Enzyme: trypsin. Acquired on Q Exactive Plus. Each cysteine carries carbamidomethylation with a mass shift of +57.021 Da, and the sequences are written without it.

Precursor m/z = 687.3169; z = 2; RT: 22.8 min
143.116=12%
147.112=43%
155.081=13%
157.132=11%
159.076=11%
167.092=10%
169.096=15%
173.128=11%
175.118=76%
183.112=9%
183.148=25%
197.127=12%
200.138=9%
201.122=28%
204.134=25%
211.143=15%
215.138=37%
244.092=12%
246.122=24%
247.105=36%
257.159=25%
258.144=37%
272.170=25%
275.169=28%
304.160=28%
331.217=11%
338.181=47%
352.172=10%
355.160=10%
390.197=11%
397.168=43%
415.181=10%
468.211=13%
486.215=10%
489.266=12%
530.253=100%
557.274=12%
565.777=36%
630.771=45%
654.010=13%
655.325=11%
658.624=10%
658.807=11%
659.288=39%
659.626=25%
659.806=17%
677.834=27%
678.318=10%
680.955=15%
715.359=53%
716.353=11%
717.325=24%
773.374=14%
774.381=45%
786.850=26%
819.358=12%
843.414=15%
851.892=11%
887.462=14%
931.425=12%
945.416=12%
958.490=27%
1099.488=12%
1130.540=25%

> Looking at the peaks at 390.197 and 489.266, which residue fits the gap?
The separation is 99.069, consistent with valine (V) at residue mass 99.068.

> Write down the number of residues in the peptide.
12 residues long.

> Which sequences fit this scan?
LPAM[+15.9949]DDPEVDQK (confident)

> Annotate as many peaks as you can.
147.11 = y1; 183.15 = a2; 211.14 = b2; 257.16 = y2-18; 258.14 = y2-17; 275.17 = y2; 390.20 = y3; 489.27 = y4; 630.77 = y11^2; 678.32 = prec-18^2; 715.36 = y6; 945.42 = y8; 1099.49 = y10-64

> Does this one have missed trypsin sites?
Missed cleavages: none.